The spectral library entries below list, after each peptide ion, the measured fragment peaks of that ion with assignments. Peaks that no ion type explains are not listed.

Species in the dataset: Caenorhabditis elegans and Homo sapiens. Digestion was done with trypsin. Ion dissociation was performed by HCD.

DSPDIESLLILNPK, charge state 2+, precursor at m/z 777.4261
147.113/21.7 <y1>
185.092/14.1 <int. SP>
213.087/100.0 <int. PD>
244.166/43.9 <y2>
326.171/19.0 <int. PDI>
341.182/15.3 <y3-NH3>
358.208/44.3 <y3>
471.291/17.8 <y4>
584.374/18.4 <y5>
697.458/16.4 <y6>
897.574/28.6 <y8>
1026.619/33.3 <y9>
1139.697/13.3 <y10>
Confidence in the match: almost certain

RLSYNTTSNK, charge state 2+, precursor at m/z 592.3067
129.102/100.0 <y1-H2O>
130.087/26.0 <y1-NH3>
147.113/34.0 <y1>
244.129/17.2 <y2-NH3>
261.156/21.3 <y2>
348.188/15.2 <y3>
520.288/9.3 <b4>
634.330/19.9 <b5>
707.381/11.1 <a6>
735.377/18.3 <b6>
808.428/14.4 <a7>
836.427/19.1 <b7>
895.462/18.6 <a8>
905.442/13.6 <b8-H2O>
923.459/22.8 <b8>
1009.499/10.2 <y9-H2O>
1037.503/18.9 <b9>
Confidence in the match: almost certain